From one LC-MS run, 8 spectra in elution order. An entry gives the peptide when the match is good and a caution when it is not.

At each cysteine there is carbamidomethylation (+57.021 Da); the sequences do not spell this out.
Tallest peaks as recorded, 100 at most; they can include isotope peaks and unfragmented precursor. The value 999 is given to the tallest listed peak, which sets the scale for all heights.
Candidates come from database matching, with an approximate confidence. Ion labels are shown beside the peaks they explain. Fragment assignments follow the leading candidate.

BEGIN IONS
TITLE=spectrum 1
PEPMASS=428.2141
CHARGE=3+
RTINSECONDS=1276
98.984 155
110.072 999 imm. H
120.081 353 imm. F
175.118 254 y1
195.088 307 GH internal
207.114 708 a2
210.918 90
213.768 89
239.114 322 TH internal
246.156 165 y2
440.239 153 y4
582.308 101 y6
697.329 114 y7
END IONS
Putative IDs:
1. SFTHLDAAGHAR (0.90)
Intensity explained: 91% | Residues whose order the peaks leave open: S1-L5, G9-H10

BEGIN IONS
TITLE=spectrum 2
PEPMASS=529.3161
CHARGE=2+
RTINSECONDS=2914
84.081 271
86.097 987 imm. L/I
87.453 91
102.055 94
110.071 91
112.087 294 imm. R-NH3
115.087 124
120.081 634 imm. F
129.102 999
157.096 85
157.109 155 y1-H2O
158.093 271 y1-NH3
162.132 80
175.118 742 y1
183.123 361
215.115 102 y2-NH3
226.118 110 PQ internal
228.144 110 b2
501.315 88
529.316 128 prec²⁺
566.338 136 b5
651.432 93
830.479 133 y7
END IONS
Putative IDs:
1. RAPQLLFGR (0.90)
Intensity explained: 62% | Residues whose order the peaks leave open: R1-A2, P3-L5, L6-G8

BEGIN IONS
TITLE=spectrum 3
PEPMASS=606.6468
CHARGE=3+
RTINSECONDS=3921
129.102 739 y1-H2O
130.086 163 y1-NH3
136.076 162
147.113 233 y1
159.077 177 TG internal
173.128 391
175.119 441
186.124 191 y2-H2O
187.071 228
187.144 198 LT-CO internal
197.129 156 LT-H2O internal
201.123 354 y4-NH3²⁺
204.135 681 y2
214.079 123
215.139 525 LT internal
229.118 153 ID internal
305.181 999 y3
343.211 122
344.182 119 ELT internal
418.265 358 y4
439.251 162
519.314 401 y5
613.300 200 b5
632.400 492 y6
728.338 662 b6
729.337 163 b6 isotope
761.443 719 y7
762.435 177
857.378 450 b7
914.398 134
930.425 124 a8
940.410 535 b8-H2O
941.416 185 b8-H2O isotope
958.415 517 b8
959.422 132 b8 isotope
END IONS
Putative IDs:
1. NNRIDDETVELTLTGK (0.99)
Intensity explained: 83% | Residues whose order the peaks leave open: N1-D5

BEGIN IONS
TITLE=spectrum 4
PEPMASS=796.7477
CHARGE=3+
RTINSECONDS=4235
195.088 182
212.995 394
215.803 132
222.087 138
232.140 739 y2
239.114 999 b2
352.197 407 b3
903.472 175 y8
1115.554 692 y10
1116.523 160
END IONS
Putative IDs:
1. THLVHDKLDLTPDGTIWVDGR (0.90)
Intensity explained: 75% | Residues whose order the peaks leave open: T1-H2, V4-T11, P12-D13, G14-D19, G20-R21

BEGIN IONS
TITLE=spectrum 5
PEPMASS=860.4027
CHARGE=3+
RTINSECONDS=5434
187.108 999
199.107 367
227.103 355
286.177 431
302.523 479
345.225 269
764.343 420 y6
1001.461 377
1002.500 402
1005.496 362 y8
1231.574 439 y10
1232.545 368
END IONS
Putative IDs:
1. GFTQDDSHLFVTPEQLEEETTR (0.60)

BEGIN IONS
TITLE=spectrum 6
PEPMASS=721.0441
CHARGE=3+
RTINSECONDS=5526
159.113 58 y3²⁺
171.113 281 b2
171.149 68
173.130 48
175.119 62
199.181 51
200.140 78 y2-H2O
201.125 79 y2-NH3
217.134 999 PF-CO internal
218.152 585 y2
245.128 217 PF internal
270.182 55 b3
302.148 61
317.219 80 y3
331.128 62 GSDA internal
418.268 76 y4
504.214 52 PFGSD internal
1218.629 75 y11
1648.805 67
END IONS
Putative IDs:
1. LGVPFGSDAVGMRPDLMTVAK (0.90)
Intensity explained: 88% | Residues whose order the peaks leave open: L1-G2, P4-V10, G11-M17, A20-K21

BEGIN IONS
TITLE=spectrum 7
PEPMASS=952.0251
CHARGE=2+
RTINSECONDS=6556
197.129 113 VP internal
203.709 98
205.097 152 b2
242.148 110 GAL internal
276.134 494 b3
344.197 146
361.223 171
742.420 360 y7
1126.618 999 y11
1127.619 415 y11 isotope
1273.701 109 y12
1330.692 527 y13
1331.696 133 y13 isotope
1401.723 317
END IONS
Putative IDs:
1. FGALLAGFPTSVPGVTVNR (0.90)
Intensity explained: 82% | Residues whose order the peaks leave open: F1-G2, L4-A6, P9-V12, P13-R19

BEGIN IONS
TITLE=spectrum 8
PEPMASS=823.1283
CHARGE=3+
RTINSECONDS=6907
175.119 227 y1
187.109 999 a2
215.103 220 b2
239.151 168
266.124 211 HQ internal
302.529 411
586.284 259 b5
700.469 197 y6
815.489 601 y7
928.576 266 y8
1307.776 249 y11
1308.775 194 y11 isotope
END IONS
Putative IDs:
1. DVQKDPVHQIIEHIDLLVVTR (0.90)
Intensity explained: 86% | Residues whose order the peaks leave open: D1-V2, Q3-D5, P6-I10, I11-H13, L16-T20

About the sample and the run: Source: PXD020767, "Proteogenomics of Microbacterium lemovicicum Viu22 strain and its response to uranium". Taxon: Microbacterium sp. LEw-1055. Experimental condition: strain: Viu22. Digestion was done with trypsin. Instrument of acquisition: Q Exactive HF.